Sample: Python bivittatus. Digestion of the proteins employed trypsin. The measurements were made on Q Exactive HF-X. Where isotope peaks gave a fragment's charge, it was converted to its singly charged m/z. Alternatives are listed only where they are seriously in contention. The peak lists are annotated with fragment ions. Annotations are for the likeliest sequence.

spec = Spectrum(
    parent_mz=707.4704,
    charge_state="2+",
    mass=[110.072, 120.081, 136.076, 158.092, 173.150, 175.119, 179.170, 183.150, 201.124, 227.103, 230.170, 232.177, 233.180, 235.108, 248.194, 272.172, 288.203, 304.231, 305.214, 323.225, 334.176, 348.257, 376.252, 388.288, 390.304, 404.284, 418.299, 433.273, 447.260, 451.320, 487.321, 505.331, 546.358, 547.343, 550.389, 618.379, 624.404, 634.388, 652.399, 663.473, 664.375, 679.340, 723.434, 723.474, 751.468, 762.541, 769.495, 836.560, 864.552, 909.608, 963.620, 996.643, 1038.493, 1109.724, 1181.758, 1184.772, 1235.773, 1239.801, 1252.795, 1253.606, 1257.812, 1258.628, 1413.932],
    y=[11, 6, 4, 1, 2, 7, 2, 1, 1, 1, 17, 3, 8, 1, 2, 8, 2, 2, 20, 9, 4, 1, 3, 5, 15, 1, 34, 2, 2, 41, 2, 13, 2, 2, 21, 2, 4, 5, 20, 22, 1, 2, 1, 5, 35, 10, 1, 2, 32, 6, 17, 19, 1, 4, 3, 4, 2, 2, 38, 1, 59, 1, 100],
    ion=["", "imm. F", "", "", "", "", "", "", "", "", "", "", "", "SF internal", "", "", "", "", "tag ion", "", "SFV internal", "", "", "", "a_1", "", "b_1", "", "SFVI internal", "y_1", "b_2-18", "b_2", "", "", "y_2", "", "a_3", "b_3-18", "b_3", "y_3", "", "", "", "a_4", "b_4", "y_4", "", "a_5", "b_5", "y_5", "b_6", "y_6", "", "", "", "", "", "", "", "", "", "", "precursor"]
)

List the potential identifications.
- (+304.21)-ISFVIVK(+304.21): 0.99

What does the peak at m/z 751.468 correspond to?
It is b_4 at m/z 751.468: the first 4 residues (ISFV), charge 1+.

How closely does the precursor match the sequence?
Referenced to the computed m/z of 707.4699, the error is +0.7 ppm.